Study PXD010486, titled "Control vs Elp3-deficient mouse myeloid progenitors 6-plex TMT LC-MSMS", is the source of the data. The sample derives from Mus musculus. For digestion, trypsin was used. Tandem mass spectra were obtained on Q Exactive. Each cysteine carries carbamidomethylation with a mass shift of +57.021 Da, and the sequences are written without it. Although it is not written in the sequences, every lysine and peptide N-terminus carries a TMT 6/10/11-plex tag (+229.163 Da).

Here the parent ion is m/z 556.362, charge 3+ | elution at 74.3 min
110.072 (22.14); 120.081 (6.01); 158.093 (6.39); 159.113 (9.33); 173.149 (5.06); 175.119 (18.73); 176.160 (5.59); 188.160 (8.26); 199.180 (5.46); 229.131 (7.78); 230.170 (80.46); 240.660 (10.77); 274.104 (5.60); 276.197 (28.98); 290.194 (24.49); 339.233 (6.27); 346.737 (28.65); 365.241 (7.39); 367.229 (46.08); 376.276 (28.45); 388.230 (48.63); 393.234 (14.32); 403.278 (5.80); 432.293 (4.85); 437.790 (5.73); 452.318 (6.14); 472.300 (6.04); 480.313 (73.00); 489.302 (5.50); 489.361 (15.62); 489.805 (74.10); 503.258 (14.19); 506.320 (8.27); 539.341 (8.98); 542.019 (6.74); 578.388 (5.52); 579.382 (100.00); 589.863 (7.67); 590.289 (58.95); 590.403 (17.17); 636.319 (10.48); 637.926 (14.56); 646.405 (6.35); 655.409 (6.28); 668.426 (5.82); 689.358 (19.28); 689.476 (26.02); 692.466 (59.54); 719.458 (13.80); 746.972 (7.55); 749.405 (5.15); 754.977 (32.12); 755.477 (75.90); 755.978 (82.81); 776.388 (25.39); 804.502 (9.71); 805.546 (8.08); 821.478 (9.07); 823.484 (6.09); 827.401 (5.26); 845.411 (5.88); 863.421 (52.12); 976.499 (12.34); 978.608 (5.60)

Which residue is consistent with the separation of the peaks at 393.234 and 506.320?
For a gap of 113.086, the match is leucine or isoleucine (L/I), with residue mass 113.084.

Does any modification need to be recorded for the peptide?
No modifications to list.

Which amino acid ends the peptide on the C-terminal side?
K, that is, lysine.

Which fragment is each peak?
{"y1": 376.276, "y2": 489.361, "y3": 590.403, "y4": 689.476, "y5": 804.502, "y7(2+)": 637.926, "b1": 393.234, "b2": 506.320, "b3(2+)": 432.293, "b4": 978.608, "b4(2+)": 489.805, "b5(2+)": 539.341, "b6(2+)": 589.863, "b7(2+)": 646.405, "a1": 365.241, "intact tag": 230.170}

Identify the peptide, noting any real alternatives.
YLKDVTLK
Confidence: almost certain, 99%
Competing matches: none close

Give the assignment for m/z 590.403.
m/z 590.403 is labelled y3, which refers to the last 3 residues (TLK), charge 1+.

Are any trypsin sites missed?
The count is 1, after K3.

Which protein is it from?
Large ribosomal subunit protein uL22 (Rpl17, Q9CPR4), residues 47 to 54; the same sequence is also encoded elsewhere (other genes: 2).

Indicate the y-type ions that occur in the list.
y1, y2, y3, y4, y5 and y7.